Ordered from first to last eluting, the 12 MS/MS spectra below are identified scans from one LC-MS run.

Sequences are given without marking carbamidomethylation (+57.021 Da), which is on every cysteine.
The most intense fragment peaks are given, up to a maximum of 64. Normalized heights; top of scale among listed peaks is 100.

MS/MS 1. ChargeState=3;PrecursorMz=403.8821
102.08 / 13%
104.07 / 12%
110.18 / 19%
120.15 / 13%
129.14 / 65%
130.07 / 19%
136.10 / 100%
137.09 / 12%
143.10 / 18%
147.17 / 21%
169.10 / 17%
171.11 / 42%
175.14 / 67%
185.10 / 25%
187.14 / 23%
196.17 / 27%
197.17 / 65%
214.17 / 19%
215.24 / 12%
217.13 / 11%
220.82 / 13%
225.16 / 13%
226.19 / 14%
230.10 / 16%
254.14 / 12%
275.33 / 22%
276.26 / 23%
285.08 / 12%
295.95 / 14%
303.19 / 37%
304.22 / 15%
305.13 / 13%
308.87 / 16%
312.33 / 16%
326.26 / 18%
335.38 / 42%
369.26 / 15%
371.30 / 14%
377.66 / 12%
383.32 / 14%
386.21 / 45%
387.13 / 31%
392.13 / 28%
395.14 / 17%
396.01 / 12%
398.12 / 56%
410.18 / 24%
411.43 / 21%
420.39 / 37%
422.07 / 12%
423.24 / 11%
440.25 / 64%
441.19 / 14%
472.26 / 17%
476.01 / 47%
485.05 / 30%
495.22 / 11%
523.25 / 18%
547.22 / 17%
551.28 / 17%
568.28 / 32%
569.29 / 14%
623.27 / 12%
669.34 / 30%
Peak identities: immonium H (110.18); y(1) (175.14); a(2) (214.17); b(2)-NH3 (225.16); y(2) (303.19); y(5)++ (335.38); b(3) (371.30); p-H2O+++ (398.12); b(4)-H2O (410.18); y(7)++ (420.39); y(3) (440.25); y(3) iso1 (441.19); y(8)++ (485.05); b(5)-H2O (523.25); y(4)-NH3 (551.28); y(4) (568.28); y(4) iso1 (569.29); y(5) (669.34)
Possible identities:
1) QIEGLTQHQR	99%
Bond coverage: 7 of 9

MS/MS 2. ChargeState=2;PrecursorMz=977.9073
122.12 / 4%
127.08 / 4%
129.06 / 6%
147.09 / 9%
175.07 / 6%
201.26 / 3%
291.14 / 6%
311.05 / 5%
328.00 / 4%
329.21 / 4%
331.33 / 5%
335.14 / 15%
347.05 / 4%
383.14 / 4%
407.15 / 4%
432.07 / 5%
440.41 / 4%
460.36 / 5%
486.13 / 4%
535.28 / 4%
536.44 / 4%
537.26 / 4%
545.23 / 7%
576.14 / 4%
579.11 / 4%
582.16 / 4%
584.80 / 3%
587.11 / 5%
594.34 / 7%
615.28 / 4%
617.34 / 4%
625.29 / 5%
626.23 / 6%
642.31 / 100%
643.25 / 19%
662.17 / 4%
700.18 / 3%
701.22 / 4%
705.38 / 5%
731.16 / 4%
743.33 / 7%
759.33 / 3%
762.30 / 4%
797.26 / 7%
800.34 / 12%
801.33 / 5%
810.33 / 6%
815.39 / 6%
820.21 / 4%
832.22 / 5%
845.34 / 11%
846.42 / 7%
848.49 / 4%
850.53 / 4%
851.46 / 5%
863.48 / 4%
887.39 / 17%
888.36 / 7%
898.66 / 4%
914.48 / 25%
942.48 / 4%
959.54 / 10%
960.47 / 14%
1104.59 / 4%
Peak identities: y(1) (175.07); b(4)-H2O (328.00); b(4)-NH3 (329.21); y(2) (335.14); y(4) (545.23); y(5)-NH3 (625.29); y(5) (642.31); y(5) iso1 (643.25); b(7)-NH3 (662.17); y(6) (743.33); b(8)-H2O (762.30); y(7) (800.34); y(7) iso1 (801.33); y(8) (887.39); y(8) iso1 (888.36); y(10) (1104.59)
Possible identities:
1) GNSSMDSTAGCSGTPPICR	99%
Bond coverage: 8 of 18

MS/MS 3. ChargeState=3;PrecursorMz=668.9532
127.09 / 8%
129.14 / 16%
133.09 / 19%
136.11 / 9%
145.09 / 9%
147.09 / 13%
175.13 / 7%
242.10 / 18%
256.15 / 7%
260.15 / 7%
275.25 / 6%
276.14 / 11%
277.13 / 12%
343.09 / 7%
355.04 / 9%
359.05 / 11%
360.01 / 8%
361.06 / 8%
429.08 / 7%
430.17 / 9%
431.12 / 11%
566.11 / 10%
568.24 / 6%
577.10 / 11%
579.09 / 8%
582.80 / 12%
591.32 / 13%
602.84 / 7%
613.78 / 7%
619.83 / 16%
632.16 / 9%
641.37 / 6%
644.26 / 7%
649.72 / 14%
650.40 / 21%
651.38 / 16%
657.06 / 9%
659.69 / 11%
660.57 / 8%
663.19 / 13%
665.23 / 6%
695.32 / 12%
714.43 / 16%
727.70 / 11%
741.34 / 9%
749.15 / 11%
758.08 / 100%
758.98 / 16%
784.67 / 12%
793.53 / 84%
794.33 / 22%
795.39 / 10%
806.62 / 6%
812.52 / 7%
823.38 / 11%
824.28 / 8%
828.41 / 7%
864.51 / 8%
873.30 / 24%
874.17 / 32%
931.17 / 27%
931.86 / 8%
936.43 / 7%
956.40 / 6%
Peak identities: b(2)-H2O (127.09); y(1)-H2O (129.14); immonium Y (136.11); b(2) (145.09); y(1) (147.09); b(3)-H2O (242.10); b(3) (260.15); y(2) (275.25); y(4) (566.11); y(9)++ (568.24); y(14)+++ or b(11)-H2O++ (582.80); y(10)++ (649.72); p-H2O+++ (663.19); y(5) (695.32); y(11)++ (714.43); y(12)++ (758.08); y(13)++ (793.53); y(6) (823.38); y(14)-H2O++ (864.51); y(14)++ (873.30); y(15)++ (931.17); y(7) (936.43)
Possible identities:
1) GSDCASEYQALKECMQK	99%
Bond coverage: 13 of 16

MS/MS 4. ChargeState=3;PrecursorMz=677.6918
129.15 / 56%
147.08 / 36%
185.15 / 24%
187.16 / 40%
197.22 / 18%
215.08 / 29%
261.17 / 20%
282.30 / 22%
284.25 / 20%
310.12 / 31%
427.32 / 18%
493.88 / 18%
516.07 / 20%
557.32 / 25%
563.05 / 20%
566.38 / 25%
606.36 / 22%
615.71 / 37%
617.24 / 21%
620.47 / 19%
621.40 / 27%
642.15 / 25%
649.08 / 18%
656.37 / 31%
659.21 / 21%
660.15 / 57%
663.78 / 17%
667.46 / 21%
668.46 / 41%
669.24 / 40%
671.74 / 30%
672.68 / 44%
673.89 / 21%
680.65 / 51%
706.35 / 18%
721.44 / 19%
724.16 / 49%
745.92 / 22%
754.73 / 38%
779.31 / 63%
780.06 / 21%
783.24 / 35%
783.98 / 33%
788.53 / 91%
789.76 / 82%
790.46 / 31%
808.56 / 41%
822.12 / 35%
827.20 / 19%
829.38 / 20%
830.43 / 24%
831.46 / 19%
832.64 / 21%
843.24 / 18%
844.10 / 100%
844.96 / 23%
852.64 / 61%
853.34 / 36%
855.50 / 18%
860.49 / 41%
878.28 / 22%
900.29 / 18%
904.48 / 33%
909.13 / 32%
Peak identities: y(1)-H2O (129.15); y(1) (147.08); a(2) (187.16); b(2)-H2O (197.22); b(2) (215.08); y(10)++ (566.38); y(12)++ (680.65); y(13)++ (724.16); b(14)++ (779.31); y(14)++ (788.53); b(15)++ (843.24); y(15)++ (852.64); y(8) (904.48); y(16)++ (909.13)
Possible identities:
1) (+42.01)-ATLQESEVKVDGEQKLSK	99%
Bond coverage: 10 of 17

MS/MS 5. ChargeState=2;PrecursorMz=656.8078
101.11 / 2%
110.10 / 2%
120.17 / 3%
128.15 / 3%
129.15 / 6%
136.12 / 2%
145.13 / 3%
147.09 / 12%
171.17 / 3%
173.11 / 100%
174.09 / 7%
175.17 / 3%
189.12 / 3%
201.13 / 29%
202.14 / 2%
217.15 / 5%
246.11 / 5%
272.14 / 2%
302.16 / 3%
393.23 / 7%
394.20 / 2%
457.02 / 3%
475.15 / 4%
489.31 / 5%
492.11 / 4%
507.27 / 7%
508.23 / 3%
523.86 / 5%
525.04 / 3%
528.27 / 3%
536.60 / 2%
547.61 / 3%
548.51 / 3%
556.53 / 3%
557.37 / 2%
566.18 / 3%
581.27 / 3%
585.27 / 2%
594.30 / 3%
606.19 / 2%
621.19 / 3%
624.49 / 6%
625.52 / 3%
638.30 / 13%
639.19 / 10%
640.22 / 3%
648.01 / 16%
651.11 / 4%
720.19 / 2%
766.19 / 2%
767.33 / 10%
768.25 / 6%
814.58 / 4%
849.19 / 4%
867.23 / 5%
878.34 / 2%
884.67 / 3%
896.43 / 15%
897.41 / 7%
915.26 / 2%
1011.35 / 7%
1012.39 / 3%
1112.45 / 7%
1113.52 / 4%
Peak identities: immonium F (120.17); y(1)-H2O (129.15); y(1) (147.09); a(2) (173.11); b(2) (201.13); y(2) (246.11); b(3) (302.16); y(3) (393.23); y(3) iso1 (394.20); y(4)-H2O (489.31); y(4) (507.27); y(4) iso1 (508.23); b(5)-H2O (528.27); y(5) (638.30); p-H2O++ (648.01); y(6) (767.33); y(6) iso1 (768.25); y(7)-H2O (878.34); y(7) (896.43); y(7) iso1 (897.41); y(8) (1011.35); y(8) iso1 (1012.39); y(9) (1112.45); y(9) iso1 (1113.52)
Possible identities:
1) TVTDEEMNFVK	99%
Bond coverage: 9 of 10

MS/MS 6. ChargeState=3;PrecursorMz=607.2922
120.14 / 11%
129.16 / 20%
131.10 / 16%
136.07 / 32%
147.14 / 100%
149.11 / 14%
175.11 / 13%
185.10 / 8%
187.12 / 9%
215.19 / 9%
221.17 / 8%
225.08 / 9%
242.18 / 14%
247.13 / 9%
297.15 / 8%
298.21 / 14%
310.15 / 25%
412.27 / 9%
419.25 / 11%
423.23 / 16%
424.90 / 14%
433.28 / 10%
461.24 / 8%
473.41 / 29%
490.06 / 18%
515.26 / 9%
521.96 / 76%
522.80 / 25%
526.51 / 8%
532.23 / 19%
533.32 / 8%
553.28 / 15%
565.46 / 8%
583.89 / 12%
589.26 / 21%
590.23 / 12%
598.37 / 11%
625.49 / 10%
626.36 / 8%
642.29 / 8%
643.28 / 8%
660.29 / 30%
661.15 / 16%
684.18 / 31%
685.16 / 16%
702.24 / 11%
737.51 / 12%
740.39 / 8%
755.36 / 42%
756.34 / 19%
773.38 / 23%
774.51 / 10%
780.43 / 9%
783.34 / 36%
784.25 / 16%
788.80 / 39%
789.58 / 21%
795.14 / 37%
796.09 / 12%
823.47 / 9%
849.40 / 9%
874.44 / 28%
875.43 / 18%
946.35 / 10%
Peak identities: b(2)++ (120.14); immonium Y (136.07); y(1) (175.11); b(3) (310.15); y(3) (419.25); y(4)-NH3 or b(10)-H2O++ (515.26); y(4) (532.23); y(4) iso1 (533.32); b(6) (553.28); y(5)-H2O (642.29); y(5) (660.29); y(5) iso1 (661.15); b(7) (684.18); b(7) iso1 (685.16); y(6) (773.38); y(6) iso1 (774.51); b(8) (783.34); b(8) iso1 (784.25); b(15)++ (823.47); y(7) (874.44); y(7) iso1 (875.43); b(9) (946.35)
Possible identities:
1) THAAGDMVYTLQLEDR	99%
Bond coverage: 11 of 15

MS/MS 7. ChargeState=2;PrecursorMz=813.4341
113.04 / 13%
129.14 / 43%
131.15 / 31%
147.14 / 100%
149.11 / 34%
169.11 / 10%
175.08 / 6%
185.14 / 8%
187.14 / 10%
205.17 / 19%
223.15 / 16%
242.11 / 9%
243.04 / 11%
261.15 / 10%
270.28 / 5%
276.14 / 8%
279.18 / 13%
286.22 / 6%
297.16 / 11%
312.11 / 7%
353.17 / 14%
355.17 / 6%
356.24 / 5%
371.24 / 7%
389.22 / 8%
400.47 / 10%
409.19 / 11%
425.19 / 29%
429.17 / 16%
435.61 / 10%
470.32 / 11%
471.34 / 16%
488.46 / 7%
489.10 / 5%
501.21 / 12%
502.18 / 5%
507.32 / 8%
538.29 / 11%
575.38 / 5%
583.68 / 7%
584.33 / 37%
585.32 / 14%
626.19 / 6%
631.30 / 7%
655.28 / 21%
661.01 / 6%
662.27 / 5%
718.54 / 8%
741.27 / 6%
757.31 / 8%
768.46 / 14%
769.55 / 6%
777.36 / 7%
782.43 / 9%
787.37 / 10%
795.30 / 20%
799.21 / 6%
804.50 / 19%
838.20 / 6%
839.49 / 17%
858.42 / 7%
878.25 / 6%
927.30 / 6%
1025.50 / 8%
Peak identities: y(1) (175.08); b(2) (242.11); y(2)-NH3 (286.22); b(3) (355.17); b(4) (470.32); y(5) (584.33); y(5) iso1 (585.32); y(6) (655.28); y(7) (768.46); b(7) (787.37); p-H2O++ (804.50); y(8) (839.49); b(8) (858.42); y(10) or b(10)-NH3 (1025.50)
Possible identities:
1) LKLDMGEALAPPSQR	99%
Bond coverage: 8 of 14

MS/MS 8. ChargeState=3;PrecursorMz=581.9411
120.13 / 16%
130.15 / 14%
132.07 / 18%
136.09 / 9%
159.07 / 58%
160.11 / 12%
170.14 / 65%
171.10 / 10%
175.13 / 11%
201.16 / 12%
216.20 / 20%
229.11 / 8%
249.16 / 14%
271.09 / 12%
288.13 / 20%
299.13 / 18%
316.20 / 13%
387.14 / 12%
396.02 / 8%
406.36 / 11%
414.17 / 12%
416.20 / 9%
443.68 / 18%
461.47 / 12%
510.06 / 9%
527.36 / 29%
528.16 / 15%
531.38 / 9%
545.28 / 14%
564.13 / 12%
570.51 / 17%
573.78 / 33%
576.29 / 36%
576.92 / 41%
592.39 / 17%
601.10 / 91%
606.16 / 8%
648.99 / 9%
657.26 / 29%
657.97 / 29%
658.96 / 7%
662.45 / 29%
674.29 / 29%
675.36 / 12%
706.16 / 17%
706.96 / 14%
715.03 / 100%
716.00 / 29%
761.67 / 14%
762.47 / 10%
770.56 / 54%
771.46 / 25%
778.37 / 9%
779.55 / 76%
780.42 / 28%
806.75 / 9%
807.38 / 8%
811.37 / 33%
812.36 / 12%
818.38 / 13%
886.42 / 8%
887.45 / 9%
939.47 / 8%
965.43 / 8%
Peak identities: immonium F (120.13); immonium W (159.07); y(1) (175.13); y(2)-NH3 or y(6)+++ (271.09); y(2) (288.13); b(2) (316.20); y(6)++ (406.36); y(3) (416.20); y(4) (545.28); p-H2O+++ (576.29); y(9)++ (601.10); y(10)++ or y(5)-NH3 (657.26); y(5) (674.29); y(5) iso1 (675.36); y(11)++ (715.03); y(12)-H2O++ (770.56); y(12)++ (779.55); y(6) (811.37); y(6) iso1 (812.36); y(7) (939.47)
Possible identities:
1) WEDIFNQHEEQLR	99%
Bond coverage: 10 of 12

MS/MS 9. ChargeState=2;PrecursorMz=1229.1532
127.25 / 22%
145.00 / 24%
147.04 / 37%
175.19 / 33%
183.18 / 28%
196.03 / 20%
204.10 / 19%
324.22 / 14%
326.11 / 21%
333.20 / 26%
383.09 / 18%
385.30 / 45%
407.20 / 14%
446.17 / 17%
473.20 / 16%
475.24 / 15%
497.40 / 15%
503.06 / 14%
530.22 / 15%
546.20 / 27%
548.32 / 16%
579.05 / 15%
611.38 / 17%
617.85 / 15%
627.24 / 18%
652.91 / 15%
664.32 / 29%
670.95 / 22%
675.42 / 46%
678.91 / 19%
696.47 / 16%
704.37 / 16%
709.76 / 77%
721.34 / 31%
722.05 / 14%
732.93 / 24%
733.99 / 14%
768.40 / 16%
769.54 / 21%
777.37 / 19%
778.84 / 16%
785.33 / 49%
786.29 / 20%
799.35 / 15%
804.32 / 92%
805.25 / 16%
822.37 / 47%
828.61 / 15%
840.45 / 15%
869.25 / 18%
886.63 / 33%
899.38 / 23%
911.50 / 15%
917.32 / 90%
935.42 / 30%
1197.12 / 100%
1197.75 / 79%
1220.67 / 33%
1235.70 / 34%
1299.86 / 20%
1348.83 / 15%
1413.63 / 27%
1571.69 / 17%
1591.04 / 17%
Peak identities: y(1) (175.19); y(3) (385.30); b(5) (475.24); b(6) (546.20); b(7) (675.42); y(7)-NH3 (768.40); y(7) (785.33); b(8) (804.32); b(8) iso1 (805.25); y(8) (886.63); b(9)-H2O (899.38); b(9) (917.32); y(12) (1299.86); b(15) (1571.69)
Possible identities:
1) KGDSSAEELKLATQLTGPVM(+15.99)PIR	90%
Bond coverage: 10 of 22

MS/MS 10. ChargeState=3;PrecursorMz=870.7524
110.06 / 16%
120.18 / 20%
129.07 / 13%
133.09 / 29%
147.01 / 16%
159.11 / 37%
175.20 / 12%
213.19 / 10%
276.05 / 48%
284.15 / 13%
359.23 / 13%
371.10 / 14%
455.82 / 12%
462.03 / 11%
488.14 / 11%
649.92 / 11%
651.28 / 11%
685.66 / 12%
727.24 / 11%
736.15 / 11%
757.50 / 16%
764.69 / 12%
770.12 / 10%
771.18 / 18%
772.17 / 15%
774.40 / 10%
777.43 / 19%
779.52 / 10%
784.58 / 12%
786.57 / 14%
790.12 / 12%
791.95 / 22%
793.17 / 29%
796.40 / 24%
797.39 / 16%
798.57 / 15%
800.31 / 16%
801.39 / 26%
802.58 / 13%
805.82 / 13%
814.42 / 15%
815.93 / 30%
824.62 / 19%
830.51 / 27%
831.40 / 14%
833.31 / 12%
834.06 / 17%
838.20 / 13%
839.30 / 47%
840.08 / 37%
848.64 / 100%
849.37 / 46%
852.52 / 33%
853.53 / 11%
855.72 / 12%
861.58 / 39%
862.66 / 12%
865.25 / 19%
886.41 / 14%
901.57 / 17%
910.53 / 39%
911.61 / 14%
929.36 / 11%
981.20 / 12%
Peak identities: immonium H (110.06); y(1)-H2O (129.07); y(1) (147.01); immonium W (159.11); b(2) (276.05); y(3) (359.23); b(3) (462.03); y(13)++ (757.50); b(13)++ (800.31); y(15)-H2O++ (848.64); y(8) (910.53); y(8) iso1 (911.61); y(17)++ (981.20)
Possible identities:
1) DCWSTCSLSHDIHTPINVQVLK	90%
Bond coverage: 8 of 21

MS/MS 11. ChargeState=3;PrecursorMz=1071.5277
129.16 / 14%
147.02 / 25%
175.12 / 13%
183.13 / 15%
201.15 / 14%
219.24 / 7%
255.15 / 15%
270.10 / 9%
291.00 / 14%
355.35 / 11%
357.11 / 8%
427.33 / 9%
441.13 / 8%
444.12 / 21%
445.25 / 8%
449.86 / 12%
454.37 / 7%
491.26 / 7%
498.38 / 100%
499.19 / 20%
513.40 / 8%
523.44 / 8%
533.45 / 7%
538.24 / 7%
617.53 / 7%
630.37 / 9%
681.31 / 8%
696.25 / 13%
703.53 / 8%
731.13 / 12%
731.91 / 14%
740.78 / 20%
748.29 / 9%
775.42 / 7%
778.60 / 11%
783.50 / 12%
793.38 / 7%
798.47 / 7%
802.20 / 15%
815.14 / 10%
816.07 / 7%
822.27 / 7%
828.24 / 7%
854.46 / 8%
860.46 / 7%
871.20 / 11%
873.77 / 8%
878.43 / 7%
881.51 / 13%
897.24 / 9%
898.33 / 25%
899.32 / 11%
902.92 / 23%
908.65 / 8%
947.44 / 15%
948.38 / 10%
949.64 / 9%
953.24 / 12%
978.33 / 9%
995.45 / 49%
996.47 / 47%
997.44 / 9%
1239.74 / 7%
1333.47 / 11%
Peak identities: y(1) (175.12); b(3) (270.10); b(4) (357.11); y(4) (444.12); y(4) iso1 (445.25); y(9)++ (449.86); y(10)++ (498.38); b(6)-H2O (538.24); y(6) (630.37); b(8) (802.20); y(9) (898.33); y(9) iso1 (899.32); y(10)-NH3 (978.33); y(10) (995.45)
Possible identities:
1) GVLSQAM(+15.99)VMCASSPEKVEILAPPNGSVPGDR	85%
2) none of these	15%
Bond coverage: 8 of 30

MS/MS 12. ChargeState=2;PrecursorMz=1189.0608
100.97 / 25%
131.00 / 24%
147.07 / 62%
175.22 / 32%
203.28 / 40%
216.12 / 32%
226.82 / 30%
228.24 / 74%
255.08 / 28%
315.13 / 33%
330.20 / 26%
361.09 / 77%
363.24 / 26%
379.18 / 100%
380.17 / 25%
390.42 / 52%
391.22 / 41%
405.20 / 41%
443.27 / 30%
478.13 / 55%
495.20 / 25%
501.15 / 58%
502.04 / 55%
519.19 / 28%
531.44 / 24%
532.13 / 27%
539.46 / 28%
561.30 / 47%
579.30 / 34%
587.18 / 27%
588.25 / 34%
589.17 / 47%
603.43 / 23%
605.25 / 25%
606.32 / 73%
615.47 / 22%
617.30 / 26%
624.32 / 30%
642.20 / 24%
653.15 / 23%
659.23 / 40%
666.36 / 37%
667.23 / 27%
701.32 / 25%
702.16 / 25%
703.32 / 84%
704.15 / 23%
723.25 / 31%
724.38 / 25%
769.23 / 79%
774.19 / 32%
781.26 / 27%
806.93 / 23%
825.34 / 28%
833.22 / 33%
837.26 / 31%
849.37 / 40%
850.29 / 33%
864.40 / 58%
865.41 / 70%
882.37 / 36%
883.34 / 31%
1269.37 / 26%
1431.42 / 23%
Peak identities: y(1) (175.22); b(3)-H2O (361.09); b(3) (379.18); b(3) iso1 (380.17); b(4) (478.13); y(5) (579.30); b(5)-H2O (588.25); b(5)-NH3 (589.17); b(5) (606.32); y(6) (666.36); y(7) (723.25); b(6) (769.23); b(7)-H2O (864.40); b(7)-NH3 (865.41); b(7) (882.37)
Possible identities:
1) YSQVQYILLDPSCSGSGM(+15.99)LSR	99%
Bond coverage: 9 of 20

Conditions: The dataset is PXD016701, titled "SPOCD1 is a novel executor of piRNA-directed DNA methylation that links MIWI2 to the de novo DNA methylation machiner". Source species: Mus musculus. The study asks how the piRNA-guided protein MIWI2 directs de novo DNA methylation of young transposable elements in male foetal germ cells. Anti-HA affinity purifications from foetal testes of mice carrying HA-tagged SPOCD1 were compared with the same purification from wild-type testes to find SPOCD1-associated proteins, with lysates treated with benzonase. Conditions of this sample: material: foetal testis; time: embryonic day 16.5; genotype: wild type; treatment: benzonase; extract: anti-HA immunoprecipitation. The digestion used trypsin. Run on Orbitrap Fusion Lumos, fragmented with HCD. MS2 resolution: low (0.5 m/z tolerance).